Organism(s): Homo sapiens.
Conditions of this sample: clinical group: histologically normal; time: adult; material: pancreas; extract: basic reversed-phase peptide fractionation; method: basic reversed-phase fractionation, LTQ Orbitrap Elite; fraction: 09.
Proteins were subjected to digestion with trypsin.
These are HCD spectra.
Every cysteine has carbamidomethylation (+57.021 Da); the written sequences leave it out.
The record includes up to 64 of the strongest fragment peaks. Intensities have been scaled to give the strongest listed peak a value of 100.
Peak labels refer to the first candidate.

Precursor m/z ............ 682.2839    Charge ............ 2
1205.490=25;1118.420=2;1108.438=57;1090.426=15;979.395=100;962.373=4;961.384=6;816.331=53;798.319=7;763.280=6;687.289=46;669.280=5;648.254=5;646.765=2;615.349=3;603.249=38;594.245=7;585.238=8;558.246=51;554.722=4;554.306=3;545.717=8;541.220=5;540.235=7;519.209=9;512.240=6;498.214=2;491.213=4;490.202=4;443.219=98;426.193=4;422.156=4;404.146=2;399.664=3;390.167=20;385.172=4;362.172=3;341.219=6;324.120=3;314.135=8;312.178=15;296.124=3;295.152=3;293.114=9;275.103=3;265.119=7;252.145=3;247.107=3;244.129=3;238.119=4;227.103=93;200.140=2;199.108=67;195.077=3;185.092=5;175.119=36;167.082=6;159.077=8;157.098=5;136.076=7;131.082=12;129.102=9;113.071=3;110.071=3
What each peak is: 175.12 (y1 +R), 312.18 (y2 +H), 443.22 (y3 +M), 558.25 (y4 +N[Deamidated]), 687.29 (y5 +E), 816.33 (y6 +E), 979.40 (y7 +Y), 490.20 (y7++), 1108.44 (y8 +E), 554.72 (y8++), 1205.49 (y9 +P), 603.25 (y9++), 646.77 (y10++ +S), 159.08 (b2 +AS), 385.17 (b4 +PE), 295.15 (y2-NH3), 426.19 (y3-NH3), 540.24 (y4-H2O), 541.22 (y4-NH3), 669.28 (y5-H2O), 798.32 (y6-H2O), 399.66 (y6-H2O++), 961.38 (y7-H2O), 962.37 (y7-NH3), 1090.43 (y8-H2O), 545.72 (y8-H2O++), 594.25 (y9-H2O++), 238.12 (b3-H2O), 131.08 (a2), 157.10 (internal SP-CO), 167.08 (internal SP-H2O), 185.09 (internal SP), 199.11 (internal PE-CO), 227.10 (internal PE), 265.12 (internal EY-CO), 275.10 (internal EY-H2O), 293.11 (internal EY), 296.12 (internal SPE-H2O), 314.14 (internal SPE), 390.17 (internal PEY), 404.15 (internal EYE-H2O), 422.16 (internal EYE), 519.21 (internal PEYE), 648.25 (internal PEYEE), 763.28 (internal PEYEEN[Deamidated]), 110.07 (imm. H), 136.08 (imm. Y)
Top candidate: ASPEYEEN[Deamidated]MHR - 99%
PTMs: deamidation on N8; Chemical formula: C56H82N16O22S; Error: +1.6 ppm; Intensity explained: 93%; Bonds covered: 10 of 10; Protein match: Endoplasmic reticulum resident protein 27 (ERP27, Q96DN0); Species: Homo sapiens; Order not shown by the fragments: none